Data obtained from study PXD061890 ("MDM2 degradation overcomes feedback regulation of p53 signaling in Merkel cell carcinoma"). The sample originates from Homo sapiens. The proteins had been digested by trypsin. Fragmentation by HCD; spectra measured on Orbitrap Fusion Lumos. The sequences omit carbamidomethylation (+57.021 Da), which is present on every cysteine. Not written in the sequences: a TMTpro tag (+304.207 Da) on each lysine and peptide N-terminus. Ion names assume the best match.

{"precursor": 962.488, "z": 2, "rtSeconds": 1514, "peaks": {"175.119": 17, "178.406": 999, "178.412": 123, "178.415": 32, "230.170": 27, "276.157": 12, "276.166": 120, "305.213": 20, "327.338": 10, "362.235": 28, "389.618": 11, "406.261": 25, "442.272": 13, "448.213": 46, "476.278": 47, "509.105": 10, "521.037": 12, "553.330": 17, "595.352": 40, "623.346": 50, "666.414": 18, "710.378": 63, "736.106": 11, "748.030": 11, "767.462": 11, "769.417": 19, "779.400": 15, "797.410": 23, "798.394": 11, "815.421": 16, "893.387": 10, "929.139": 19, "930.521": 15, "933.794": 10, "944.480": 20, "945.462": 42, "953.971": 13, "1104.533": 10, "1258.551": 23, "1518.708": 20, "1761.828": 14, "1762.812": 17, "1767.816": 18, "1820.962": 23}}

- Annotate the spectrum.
  175.119 is y1 +R, 276.166 is y2 +T, 448.213 is y4 +GD, 893.387 is y8, 1258.551 is y11 +TYT, 1518.708 is y13 +FI, 406.261 is b1 +T, 553.330 is b2 +F, 666.414 is b3 +I, 767.462 is b4 +T, 930.521 is b5 +Y, 953.971 is parent-NH3++, 305.213 is whole tag

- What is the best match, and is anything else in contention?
  * TFITYTTQTDGDTR 0.99